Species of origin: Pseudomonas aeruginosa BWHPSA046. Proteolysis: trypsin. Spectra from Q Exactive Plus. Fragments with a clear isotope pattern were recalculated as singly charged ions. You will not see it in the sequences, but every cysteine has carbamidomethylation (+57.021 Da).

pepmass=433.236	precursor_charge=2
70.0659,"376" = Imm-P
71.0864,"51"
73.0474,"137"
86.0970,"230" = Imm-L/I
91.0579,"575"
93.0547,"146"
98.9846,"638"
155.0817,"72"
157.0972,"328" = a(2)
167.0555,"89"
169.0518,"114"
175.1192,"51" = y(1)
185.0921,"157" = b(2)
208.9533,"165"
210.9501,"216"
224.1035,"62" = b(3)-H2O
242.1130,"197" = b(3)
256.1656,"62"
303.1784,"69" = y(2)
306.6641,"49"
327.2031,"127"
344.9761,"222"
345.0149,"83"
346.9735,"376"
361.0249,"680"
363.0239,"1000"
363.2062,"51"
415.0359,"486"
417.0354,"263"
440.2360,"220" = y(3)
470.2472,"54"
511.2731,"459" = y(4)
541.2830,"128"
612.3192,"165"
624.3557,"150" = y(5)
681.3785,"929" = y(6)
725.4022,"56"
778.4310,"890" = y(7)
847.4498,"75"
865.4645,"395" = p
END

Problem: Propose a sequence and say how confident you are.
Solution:
1. SPGLAHQR, probability 0.99